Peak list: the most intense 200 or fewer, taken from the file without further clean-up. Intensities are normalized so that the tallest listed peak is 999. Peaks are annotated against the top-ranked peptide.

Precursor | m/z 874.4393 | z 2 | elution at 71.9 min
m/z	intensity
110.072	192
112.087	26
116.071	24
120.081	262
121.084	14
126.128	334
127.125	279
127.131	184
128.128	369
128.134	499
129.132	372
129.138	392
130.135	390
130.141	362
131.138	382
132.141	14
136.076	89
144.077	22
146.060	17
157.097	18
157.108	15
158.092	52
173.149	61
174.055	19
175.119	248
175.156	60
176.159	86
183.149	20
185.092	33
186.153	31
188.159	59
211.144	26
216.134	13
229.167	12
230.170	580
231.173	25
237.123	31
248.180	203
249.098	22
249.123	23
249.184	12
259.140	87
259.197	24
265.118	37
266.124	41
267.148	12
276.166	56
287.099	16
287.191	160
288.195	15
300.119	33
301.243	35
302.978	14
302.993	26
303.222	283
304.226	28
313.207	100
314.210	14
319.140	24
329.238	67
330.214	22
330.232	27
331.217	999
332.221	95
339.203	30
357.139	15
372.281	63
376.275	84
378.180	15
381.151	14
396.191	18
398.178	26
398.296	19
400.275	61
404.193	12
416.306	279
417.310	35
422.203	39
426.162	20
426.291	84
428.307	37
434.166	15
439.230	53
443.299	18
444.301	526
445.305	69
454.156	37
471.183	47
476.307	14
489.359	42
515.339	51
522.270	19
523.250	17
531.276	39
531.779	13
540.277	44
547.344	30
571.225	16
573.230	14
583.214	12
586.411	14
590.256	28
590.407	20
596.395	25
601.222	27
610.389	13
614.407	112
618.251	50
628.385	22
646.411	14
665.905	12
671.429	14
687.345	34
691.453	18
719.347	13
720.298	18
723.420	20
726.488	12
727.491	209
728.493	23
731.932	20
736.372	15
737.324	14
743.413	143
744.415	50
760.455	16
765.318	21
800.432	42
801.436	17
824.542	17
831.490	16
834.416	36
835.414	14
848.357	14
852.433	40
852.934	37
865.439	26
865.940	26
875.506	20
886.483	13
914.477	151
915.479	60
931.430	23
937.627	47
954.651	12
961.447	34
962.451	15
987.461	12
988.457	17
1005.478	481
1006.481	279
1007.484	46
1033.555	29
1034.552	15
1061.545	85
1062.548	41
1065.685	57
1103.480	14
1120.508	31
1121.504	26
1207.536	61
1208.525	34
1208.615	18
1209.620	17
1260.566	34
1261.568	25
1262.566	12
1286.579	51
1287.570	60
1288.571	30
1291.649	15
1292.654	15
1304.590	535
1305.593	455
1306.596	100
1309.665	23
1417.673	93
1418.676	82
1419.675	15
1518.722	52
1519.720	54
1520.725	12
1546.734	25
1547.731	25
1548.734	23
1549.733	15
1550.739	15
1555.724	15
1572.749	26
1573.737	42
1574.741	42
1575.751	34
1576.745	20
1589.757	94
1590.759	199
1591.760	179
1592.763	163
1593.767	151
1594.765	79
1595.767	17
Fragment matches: 175.119 y1 +R | 276.166 y2 +T | 439.230 y3 +Y | 540.277 y4 +T | 687.345 y5 +F | 834.416 y6 +F | 1005.478 y8 +GN | 1120.508 y9 +D | 1207.536 y10 +S | 1304.590 y11 +P | 1417.673 y12 +I | 331.217 b1 +(tmt)-T | 444.301 b2 +I | 628.385 b4 +PS | 743.413 b5 +D | 800.432 b6 +G | 914.477 b7 +N | 1061.545 b8 +F | 1208.615 b9 +F | 1309.665 b10 +T | 157.108 y1-H2O | 158.092 y1-NH3 | 259.140 y2-NH3 | 422.203 y3-NH3 | 522.270 y4-H2O | 523.250 y4-NH3 | 931.430 y7-NH3 | 987.461 y8-H2O | 988.457 y8-NH3 | 1103.480 y9-NH3 | 1286.579 y11-H2O | 1287.570 y11-NH3 | 426.291 b2-H2O | 1291.649 b10-H2O | 303.222 a1 | 416.306 a2 | 886.483 a7 | 1033.555 a8 | 865.439 p-H2O++ | 157.097 PS-CO internal | 183.149 IP-CO internal | 185.092 PS internal | 211.144 IP internal | 237.123 TY-CO internal | 249.123 FT internal | 265.118 TY internal | 287.099 DGN internal | 300.119 PSD internal | 319.140 GNF internal | 357.139 PSDG internal | 378.180 FFT-H2O internal | 396.191 FFT internal | 434.166 DGNF internal | 471.183 PSDGN internal | 618.251 PSDGNF internal | 112.087 imm(R-NH3) | 120.081 imm(F) | 136.076 imm(Y) | 230.170 tag ion | 126.128 reporter ion | 127.125 reporter ion | 127.131 reporter ion | 128.128 reporter ion | 128.134 reporter ion | 129.132 reporter ion | 129.138 reporter ion | 130.135 reporter ion | 130.141 reporter ion | 131.138 reporter ion | 121.084 imm(F) iso1 | 132.141 reporter ion iso1 | 231.173 tag ion iso1 | 304.226 a1 iso1 | 332.221 b1 iso1 | 417.310 a2 iso1 | 445.305 b2 iso1 | 744.415 b5 iso1 | 801.436 b6 iso1 | 835.414 y6 iso1 | 865.940 p-H2O++ iso1 | 915.479 b7 iso1 | 1006.481 y8 iso1 | 1007.484 y8 iso2 | 1034.552 a8 iso1 | 1062.548 b8 iso1 | 1121.504 y9 iso1 | 1209.620 b9 iso1 | 1288.571 y11-NH3 iso1 | 1292.654 b10-H2O iso1 | 1305.593 y11 iso1 | 1306.596 y11 iso2 | 1418.676 y12 iso1 | 1419.675 y12 iso2
Best match: (tmt)-TIPSDGNFFTYTR (99%)
PTMs: a TMT 6/10/11-plex tag on the N-terminus | Elemental formula: C77[13C]4H119N18[15N]O24 | Share of listed intensity explained: 72% | Bonds covered: 12 of 12 | Organism: Equus caballus | Order taken from the database: none

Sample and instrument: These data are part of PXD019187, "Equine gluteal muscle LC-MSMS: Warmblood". organism=Equus caballus. Conditions of this sample: strain: Warmblood; material: gluteus medius muscle; mixed groups: myofibrillar myopathy and control horses in one TMT10 set; extract: RIPA buffer protein extract, tryptic peptides. Digested with trypsin. Spectra from Q Exactive HF.